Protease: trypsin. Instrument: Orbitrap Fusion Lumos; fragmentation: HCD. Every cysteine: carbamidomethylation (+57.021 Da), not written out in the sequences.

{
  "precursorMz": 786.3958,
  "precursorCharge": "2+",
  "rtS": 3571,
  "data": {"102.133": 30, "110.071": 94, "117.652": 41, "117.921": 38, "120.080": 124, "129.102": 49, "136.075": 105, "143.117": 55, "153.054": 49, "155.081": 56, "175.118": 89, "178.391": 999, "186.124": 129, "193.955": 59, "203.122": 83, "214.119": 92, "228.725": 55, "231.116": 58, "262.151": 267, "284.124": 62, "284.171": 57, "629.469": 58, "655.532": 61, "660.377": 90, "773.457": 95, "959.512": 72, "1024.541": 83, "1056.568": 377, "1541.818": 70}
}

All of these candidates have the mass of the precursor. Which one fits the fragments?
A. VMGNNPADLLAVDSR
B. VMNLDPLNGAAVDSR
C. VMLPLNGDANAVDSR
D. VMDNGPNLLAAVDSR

A

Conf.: very strong
Ion assignments: {"y(1)": 175.12, "a(2)": 203.12, "b(2)": 231.12, "y(2)": 262.15, "PAD internal": 284.12, "y(6)": 660.38, "y(7)": 773.46, "y(9)": 959.51, "y(10)": 1056.57}